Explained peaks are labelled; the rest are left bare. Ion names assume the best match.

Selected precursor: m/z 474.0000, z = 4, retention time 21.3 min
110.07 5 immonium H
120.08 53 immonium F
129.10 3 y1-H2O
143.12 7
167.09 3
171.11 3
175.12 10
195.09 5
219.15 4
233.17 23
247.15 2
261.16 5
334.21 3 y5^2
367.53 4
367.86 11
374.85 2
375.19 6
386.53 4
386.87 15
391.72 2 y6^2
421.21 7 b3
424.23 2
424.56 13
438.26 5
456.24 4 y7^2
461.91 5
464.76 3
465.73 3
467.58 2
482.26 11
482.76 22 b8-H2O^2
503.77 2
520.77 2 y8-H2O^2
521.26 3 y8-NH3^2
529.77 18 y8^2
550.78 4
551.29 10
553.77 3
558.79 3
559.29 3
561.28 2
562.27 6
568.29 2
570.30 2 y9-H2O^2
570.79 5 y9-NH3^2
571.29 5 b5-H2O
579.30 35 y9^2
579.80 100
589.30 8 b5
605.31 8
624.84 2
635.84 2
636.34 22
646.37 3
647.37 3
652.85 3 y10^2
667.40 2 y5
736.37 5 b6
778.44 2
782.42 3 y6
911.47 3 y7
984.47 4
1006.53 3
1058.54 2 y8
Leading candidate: KEYPAFVFEDHNIRK
ID confidence: 0.99
Mods: none
Chemical formula: C88H129N23O24
Monoisotopic mass: 1891.9581 Da
Explained intensity: 37%

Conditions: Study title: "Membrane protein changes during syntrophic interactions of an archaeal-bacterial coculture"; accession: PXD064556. The study covers Nitratidesulfovibrio vulgaris str. Hildenborough and Methanococcus maripaludis S2. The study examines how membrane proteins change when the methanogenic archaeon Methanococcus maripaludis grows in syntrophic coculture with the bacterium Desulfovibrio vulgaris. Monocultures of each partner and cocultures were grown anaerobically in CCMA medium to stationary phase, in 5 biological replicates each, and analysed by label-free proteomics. Recorded for this sample: material: whole cells; medium: CCMA medium, anaerobic, 37 °C; time: stationary phase. The proteins underwent trypsin digestion. These are HCD spectra acquired on Orbitrap Exploris 480.